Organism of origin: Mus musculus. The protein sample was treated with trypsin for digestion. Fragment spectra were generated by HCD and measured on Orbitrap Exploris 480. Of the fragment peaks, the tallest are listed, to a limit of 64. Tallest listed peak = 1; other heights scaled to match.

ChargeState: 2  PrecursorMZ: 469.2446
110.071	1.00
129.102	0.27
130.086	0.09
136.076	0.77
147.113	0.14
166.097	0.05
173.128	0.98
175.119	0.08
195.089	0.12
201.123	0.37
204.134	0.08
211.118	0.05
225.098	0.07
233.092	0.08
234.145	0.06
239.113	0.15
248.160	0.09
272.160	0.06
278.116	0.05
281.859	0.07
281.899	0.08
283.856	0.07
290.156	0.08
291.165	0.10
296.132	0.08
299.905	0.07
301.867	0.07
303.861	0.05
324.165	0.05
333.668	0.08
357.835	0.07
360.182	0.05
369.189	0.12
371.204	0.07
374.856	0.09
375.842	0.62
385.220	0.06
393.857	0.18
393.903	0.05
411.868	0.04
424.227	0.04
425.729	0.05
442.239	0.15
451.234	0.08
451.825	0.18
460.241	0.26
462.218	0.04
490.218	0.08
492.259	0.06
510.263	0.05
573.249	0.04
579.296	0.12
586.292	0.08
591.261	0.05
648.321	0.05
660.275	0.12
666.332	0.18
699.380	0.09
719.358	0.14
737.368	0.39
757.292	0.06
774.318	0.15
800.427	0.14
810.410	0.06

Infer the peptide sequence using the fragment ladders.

The 2+ precursor at m/z 469.2446 corresponds to a neutral mass of 936.475 Da.

y fragments, read from the C-terminus, starting with one water and one proton (19.018):
y1 147.113: +128.095 = K
y2 248.160: +101.047 = T
y3 385.220: +137.060 = H
y4 442.239: +57.019 = G
y5 579.296: +137.057 = H
y6 666.332: +87.036 = S
y7 737.368: +71.036 = A
Delta (MH+ - last y): 200.11 = a gap that fits L/I + S, or T + V (order open)

b fragments, read from the N-terminus, starting with one proton (1.007):
b2 201.123: +200.116 = a gap that fits L/I + S, or T + V (order open)
b3 272.160: +71.037 = A

These steps get as far as [gap 200.116]ASHGHTK, leaving the gaps open.

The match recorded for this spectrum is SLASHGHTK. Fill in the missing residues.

200.116 Da is SL, whose residues add up to 200.116.
Whole peptide: calculated 936.478 Da, measured 936.475.

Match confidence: near certain, 99%
Identified fragments:
  110.07 H immonium
  173.13 a2
  737.37 y7
  201.12 b2
  129.10 y1-H2O
  460.24 p-H2O²⁺
  666.33 y6
  442.24 y4
  239.11 int(HT)
  147.11 y1
  719.36 y7-H2O
  369.19 y7²⁺
  579.30 y5
  195.09 int(HG)
  248.16 y2
  130.09 y1-NH3
  333.67 y6²⁺
  290.16 y5²⁺
  225.10 int(SH)
  385.22 y3
  272.16 b3
  648.32 y6-H2O
  360.18 y7-H2O²⁺
  425.73 y8²⁺
  211.12 int(HT-CO)
  424.23 y4-H2O